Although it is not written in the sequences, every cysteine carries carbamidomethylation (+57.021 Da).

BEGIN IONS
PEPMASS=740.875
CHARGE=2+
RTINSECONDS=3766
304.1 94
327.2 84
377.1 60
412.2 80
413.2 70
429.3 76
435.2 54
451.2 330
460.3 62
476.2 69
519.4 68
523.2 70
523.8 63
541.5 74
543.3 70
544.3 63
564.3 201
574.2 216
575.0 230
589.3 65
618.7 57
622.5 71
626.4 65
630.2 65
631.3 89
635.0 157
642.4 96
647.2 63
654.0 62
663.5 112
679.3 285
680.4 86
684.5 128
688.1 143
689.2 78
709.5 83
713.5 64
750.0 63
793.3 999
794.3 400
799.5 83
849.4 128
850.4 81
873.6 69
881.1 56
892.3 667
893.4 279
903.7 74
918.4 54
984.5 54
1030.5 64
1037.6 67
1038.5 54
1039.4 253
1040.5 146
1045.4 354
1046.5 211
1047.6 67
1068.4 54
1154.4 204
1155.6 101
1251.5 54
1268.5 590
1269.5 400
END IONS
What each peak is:
304.1  y2
451.2  y3
564.3  y4
679.3  y5
793.3  y6
892.3  y7
1039.4  y8
1154.4  y9
1268.5  y10
635.0  y10 2+
684.5  y11 2+
327.2  b3
589.3  b5
1030.5  b9
1251.5  y10-NH3
680.4  y5 isotope
794.3  y6 isotope
893.4  y7 isotope
1040.5  y8 isotope
1155.6  y9 isotope
1269.5  y10 isotope
First choice: IVNS[Formyl]FVNDLFER (prob. 0.90)
Formula: C67H101N17O21; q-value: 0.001; Measured neutral mass: 1479.735 Da

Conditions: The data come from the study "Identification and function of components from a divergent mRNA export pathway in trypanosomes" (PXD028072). Sample source (organism): Trypanosoma cruzi Dm28c. For digestion, trypsin was used. Mass spectrometer used: LTQ Orbitrap XL ETD. Low-resolution MS/MS; allow 0.5 m/z on fragment masses.